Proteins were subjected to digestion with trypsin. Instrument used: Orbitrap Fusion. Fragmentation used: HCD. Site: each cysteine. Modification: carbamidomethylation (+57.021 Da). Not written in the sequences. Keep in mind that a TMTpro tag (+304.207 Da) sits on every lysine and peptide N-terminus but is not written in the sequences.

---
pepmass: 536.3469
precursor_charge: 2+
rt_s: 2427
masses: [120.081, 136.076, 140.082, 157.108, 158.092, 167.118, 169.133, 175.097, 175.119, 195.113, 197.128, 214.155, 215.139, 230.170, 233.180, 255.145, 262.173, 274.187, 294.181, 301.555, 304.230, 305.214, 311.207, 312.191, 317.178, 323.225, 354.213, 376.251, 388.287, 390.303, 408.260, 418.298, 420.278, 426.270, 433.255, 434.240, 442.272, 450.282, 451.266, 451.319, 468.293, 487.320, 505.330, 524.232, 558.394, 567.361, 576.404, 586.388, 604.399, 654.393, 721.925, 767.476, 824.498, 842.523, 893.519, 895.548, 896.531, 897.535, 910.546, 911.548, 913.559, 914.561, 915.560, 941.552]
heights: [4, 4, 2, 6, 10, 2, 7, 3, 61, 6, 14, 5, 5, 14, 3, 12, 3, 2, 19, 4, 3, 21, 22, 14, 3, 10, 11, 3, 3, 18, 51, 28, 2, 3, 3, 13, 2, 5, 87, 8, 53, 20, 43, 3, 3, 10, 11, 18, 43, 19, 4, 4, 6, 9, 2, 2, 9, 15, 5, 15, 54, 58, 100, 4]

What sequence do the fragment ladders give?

With m/z 536.3469 and charge 2+, the precursor has a neutral mass of 1070.679 Da.

We read the y series from the C-terminus, starting from water plus a proton (19.018):
y1 175.119: +156.101 = R
y2 274.187: +99.068 = V
y4 468.293: +194.106 = perhaps P + P
y5 567.361: +99.068 = V
y6 654.393: +87.032 = S
Remainder from the last y ion to MH+: 417.29 = L/I with the terminal +304.21

b ladder as read from the N-terminus, with a proton (1.007) as the base:
b1 418.298: +417.291 = L/I with the terminal +304.21
b2 505.330: +87.032 = S
b3 604.399: +99.069 = V

These singly charged ions give only part of the sequence: LSV<gap 194.106>VR. I and L are not distinguished.

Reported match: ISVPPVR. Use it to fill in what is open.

194.106 Da is PP, whose residues add up to 194.106.
Its calculated mass is 1070.677 Da, and the precursor gives 1070.679.

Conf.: 95%
Fragment matches: [(157.108, "y1-H2O+"), (158.092, "y1-NH3+"), (167.118, "int(PP-CO)"), (169.133, "int(VP-CO)"), (175.119, "y1+"), (195.113, "int(PP)"), (197.128, "int(VP)"), (274.187, "y2+"), (294.181, "int(VPP)"), (305.214, "cleaved tag"), (354.213, "y3-NH3+"), (390.303, "a1+"), (418.298, "b1+"), (450.282, "y4-H2O+"), (451.266, "y4-NH3+"), (468.293, "y4+"), (487.320, "b2-H2O+"), (505.330, "b2+"), (567.361, "y5+"), (576.404, "a3+"), (586.388, "b3-H2O+"), (604.399, "b3+"), (654.393, "y6+")]